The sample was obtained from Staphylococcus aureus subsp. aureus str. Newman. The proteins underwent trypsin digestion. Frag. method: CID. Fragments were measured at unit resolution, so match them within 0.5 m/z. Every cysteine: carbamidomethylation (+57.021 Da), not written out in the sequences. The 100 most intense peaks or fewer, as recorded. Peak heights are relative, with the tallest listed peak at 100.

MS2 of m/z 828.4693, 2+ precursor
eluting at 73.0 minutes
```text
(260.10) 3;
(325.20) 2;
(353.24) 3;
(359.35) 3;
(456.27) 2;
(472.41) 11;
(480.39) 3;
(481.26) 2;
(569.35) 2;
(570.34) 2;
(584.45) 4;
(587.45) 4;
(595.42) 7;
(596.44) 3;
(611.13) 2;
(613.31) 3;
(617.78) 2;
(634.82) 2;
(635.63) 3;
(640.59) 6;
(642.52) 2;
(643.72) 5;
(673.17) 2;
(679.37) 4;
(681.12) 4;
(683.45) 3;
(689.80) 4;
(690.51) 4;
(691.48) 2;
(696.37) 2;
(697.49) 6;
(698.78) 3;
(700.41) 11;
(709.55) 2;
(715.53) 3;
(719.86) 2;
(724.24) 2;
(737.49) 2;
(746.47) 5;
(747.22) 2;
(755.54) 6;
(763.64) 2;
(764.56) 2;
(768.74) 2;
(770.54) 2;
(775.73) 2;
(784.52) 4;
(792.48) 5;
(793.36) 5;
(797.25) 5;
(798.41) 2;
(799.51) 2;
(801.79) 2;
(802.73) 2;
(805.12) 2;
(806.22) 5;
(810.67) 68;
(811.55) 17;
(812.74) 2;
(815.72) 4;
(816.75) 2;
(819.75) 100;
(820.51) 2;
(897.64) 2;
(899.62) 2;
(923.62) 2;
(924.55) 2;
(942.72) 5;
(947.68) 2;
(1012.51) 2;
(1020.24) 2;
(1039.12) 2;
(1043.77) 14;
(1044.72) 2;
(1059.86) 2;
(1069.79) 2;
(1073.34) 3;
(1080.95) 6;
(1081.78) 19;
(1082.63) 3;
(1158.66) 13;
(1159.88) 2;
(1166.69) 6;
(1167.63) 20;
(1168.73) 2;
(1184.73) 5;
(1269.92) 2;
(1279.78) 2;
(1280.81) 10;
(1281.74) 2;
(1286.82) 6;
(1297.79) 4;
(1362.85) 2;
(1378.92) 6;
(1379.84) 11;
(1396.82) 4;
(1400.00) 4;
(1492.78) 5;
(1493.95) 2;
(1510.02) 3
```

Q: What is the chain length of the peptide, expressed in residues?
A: Peptide length = 14 residues.

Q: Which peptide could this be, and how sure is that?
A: QQIQDTLNKDIVIK
Assignment confidence: firm

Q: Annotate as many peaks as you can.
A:
  819.75 precursor-H2O(2+)
  1167.63 b10-NH3
  1043.77 y9
  1158.66 y10
  700.41 y12(2+)
  1379.84 b12-NH3
  472.41 y4
  1280.81 b11-NH3
  595.42 b5-H2O
  1286.82 y11
  1166.69 b10-H2O
  1378.92 b12-H2O
  942.72 y8
  1184.73 b10
  1400.00 y12
  587.45 y5
  1297.79 b11
  1396.82 b12
  715.53 y6
  613.31 b5
  359.35 y3
  353.24 b3-NH3
  480.39 b4-H2O
  764.56 y13(2+)
  924.55 b8-NH3
  1279.78 b11-H2O
  1168.73 b10-NH3 isotope
  1281.74 b11-NH3 isotope
  1044.72 y9 isotope

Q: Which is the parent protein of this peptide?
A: Homoserine dehydrogenase (metL, A0A0H3K8E1), residues 27 to 40.